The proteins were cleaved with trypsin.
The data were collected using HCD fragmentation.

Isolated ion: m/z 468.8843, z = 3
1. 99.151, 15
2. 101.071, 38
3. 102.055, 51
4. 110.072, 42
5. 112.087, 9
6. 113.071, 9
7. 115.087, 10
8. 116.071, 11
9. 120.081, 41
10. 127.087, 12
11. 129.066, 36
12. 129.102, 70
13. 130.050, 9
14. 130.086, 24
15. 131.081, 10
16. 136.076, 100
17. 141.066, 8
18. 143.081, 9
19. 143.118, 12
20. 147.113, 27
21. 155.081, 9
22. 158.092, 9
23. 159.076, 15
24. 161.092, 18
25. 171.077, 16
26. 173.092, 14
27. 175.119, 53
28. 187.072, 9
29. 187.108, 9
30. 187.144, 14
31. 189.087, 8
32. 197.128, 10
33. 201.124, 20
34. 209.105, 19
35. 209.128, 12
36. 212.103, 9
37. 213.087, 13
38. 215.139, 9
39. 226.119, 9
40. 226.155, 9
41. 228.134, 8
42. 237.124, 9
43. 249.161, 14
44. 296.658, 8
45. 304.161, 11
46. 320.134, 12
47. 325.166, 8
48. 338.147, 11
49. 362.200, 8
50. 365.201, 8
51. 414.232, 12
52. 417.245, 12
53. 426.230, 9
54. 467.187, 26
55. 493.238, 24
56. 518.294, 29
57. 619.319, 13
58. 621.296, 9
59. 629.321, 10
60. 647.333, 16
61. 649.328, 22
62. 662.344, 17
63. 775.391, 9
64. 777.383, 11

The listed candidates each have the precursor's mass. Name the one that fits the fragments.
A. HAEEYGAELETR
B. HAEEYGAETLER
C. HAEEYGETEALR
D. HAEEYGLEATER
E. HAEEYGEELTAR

The peptide is HAEEYGAETLER (B). Matched b and y ions: 7 for A, 10 for B, 5 for C, 6 for D and 5 for E.

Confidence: 99%
Annotated peaks: 175.119 [y(1)]; 304.161 [y(2)]; 417.245 [y(3)]; 209.128 [y(3)^2]; 518.294 [y(4)]; 647.333 [y(5)]; 775.391 [y(7)]; 209.105 [b(2)]; 338.147 [b(3)]; 467.187 [b(4)]; 158.092 [y(1)-NH3]; 629.321 [y(5)-H2O]; 320.134 [b(3)-H2O]; 102.055 [imm E]; 110.072 [imm H]; 112.087 [imm R-NH3]; 136.076 [imm Y]